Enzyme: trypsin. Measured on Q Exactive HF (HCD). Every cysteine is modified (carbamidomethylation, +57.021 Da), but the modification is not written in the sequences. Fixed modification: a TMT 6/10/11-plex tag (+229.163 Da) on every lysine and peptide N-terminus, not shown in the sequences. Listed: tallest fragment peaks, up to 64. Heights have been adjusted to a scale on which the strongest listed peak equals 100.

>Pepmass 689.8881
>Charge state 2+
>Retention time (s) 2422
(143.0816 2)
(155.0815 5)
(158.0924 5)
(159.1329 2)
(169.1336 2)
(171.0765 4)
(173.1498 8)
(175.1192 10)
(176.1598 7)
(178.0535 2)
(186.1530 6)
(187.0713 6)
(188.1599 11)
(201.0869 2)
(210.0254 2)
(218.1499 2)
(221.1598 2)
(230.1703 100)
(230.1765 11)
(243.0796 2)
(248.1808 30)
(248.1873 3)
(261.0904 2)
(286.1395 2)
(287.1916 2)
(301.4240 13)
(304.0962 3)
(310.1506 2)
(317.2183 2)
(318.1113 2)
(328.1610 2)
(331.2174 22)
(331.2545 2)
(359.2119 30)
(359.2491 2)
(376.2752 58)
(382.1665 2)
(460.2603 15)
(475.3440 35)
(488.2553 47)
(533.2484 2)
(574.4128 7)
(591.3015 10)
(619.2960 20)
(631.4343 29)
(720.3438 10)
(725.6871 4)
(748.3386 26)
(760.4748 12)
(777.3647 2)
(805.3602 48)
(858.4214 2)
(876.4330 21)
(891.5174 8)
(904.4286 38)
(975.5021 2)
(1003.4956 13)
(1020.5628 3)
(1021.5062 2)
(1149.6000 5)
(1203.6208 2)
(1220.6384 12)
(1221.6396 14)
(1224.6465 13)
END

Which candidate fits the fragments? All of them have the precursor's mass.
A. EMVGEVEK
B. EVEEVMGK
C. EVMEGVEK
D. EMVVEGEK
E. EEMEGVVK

E
Matching the b and y ions to the spectrum gives 4 for A, 4 for B, 4 for C, 4 for D and 14 for E.

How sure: firm, 99%
Fragment annotation: 376.2752 -> y1+, 475.3440 -> y2+, 574.4128 -> y3+, 631.4343 -> y4+, 760.4748 -> y5+, 891.5174 -> y6+, 1020.5628 -> y7+, 359.2119 -> b1+, 488.2553 -> b2+, 619.2960 -> b3+, 748.3386 -> b4+, 805.3602 -> b5+, 904.4286 -> b6+, 1003.4956 -> b7+, 359.2491 -> y1-NH3+, 331.2174 -> a1+, 460.2603 -> a2+, 591.3015 -> a3+, 720.3438 -> a4+, 777.3647 -> a5+, 876.4330 -> a6+, 975.5021 -> a7+, 187.0713 -> EG internal, 243.0796 -> EM-H2O internal, 261.0904 -> EM internal, 286.1395 -> EGV internal, 318.1113 -> MEG internal, 230.1703 -> tag ion